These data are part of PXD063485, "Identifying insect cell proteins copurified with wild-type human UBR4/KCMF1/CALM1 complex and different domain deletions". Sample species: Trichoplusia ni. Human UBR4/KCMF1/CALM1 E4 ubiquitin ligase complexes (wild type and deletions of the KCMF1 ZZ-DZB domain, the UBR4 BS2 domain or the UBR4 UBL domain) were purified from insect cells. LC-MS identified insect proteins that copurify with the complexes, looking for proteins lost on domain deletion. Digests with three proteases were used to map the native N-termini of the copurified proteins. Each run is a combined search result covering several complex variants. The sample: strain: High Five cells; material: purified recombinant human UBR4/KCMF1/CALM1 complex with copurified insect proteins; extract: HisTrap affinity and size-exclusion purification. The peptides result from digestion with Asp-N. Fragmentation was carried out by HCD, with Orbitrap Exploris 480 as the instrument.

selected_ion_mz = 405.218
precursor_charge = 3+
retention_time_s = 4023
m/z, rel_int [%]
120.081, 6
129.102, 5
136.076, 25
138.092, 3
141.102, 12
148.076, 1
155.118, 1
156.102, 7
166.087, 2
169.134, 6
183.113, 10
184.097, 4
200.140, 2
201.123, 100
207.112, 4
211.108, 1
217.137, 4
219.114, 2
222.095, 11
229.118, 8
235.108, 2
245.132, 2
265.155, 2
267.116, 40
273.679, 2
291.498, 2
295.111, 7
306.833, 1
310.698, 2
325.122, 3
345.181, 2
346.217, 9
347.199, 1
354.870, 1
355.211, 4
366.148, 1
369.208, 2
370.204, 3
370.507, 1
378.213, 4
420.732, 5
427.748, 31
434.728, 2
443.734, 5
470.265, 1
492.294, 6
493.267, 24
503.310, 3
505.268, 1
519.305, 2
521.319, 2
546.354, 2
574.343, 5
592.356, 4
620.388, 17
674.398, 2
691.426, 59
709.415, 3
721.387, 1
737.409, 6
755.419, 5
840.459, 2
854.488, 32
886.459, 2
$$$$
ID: DLMYAKRAFV, 0.99
Modifications: none; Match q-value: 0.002; Termini: one end was not made by the enzyme
Assigned peaks: 265.155 y2; 492.294 y4; 620.388 y5; 310.698 y5++; 691.426 y6; 346.217 y6++; 854.488 y7; 427.748 y7++; 493.267 y8++; 229.118 b2; 674.398 y6-NH3; 211.108 b2-H2O; 201.123 a2; 200.140 AK internal; 207.112 YA-CO internal; 217.137 LM-CO internal; 219.114 AF internal; 235.108 YA internal; 245.132 LM internal; 267.116 MY-CO internal; 295.111 MY internal; 366.148 MYA internal; 503.310 KRAF internal; 519.305 YAKR internal; 120.081 Imm-F; 136.076 Imm-Y